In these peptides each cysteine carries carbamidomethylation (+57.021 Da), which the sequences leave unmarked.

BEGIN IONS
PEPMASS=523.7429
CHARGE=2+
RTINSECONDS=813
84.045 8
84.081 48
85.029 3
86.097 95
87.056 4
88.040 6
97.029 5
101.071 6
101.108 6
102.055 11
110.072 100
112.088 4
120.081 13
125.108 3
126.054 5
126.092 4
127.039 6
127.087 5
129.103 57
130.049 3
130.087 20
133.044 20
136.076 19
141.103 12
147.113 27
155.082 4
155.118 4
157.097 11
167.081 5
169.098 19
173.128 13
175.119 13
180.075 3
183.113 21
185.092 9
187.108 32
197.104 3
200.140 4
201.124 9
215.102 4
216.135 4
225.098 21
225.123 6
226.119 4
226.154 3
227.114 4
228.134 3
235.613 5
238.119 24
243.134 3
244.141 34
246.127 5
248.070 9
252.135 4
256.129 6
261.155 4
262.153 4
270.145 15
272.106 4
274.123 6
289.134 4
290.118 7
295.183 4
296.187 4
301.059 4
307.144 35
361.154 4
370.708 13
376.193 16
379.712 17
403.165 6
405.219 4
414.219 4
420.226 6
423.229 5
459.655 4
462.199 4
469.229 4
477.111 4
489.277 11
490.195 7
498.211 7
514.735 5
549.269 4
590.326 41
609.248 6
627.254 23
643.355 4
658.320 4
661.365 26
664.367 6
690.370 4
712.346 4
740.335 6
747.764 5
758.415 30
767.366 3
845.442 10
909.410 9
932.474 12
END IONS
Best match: HSCIEICK (confidence 0.99)
Modifications: only the fixed ones; Precursor mass error: +2.6 ppm; Bond coverage: 6 of 7; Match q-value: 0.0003
Peaks accounted for: 147.113 [y1] | 307.144 [y2] | 420.226 [y3] | 549.269 [y4] | 909.410 [y7] | 225.098 [b2] | 498.211 [b4] | 627.254 [b5] | 740.335 [b6] | 129.103 [y1-H2O] | 130.087 [y1-NH3] | 289.134 [y2-H2O] | 290.118 [y2-NH3] | 609.248 [b5-H2O] | 197.104 [a2] | 712.346 [a6] | 514.735 [p-H2O^2+] | 361.154 [SCI internal] | 403.165 [CIE internal] | 490.195 [SCIE internal] | 84.045 [E-H2O immonium] | 84.081 [K-NH3 immonium] | 86.097 [L/I immonium] | 101.108 [K immonium] | 102.055 [E immonium] | 110.072 [H immonium] | 133.044 [C(cam) immonium]

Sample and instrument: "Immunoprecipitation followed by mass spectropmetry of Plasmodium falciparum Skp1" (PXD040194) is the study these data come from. Organism of origin: Plasmodium falciparum 3D7. Enzymatic digestion was performed using trypsin. Acquisition details: instrument Q Exactive HF, fragmentation HCD.